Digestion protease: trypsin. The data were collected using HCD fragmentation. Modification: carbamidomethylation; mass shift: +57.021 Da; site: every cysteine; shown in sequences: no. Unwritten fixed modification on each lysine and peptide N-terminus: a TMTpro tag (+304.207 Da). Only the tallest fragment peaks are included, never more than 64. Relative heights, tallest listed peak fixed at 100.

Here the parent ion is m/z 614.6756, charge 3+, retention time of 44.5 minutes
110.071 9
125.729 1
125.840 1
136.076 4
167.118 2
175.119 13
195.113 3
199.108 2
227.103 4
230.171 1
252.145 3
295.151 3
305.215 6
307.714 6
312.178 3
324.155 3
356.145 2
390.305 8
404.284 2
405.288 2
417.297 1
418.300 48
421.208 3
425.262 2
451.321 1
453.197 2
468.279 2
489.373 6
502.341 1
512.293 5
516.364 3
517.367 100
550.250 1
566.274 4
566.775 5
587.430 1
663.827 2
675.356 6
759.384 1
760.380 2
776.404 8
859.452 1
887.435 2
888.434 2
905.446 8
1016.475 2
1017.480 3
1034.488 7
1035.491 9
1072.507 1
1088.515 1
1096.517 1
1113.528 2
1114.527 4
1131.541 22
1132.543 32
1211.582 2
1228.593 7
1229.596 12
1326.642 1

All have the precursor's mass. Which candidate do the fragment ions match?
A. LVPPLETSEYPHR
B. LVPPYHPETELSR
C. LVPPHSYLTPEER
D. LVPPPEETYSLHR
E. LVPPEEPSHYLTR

D, i.e. LVPPPEETYSLHR. Totals of matched b and y ions: 7 for A, 6 for B, 7 for C, 13 for D and 7 for E.

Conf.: 0.99
Matched peaks: 110.071 is immonium H, 136.076 is immonium Y, 167.118 is int. PP-CO, 175.119 is y1, 195.113 is int. PP, 199.108 is int. PE-CO, 227.103 is int. PE, 295.151 is y2-NH3, 305.215 is tag ion, 312.178 is y2, 324.155 is int. PPE, 356.145 is int. PEE, 390.305 is a1, 418.300 is b1, 421.208 is int. PPPE, 425.262 is y3, 453.197 is int. PPEE, 489.373 is a2, 512.293 is y4, 517.367 is b2, 550.250 is int. PPPEE, 566.274 is y9++, 566.775 is y9++ isotope, 675.356 is y5, 759.384 is y6-NH3, 776.404 is y6, 887.435 is y7-H2O, 888.434 is y7-H2O isotope, 905.446 is y7, 1016.475 is y8-H2O, 1034.488 is y8, 1035.491 is y8 isotope, 1113.528 is y9-H2O, 1131.541 is y9, 1228.593 is y10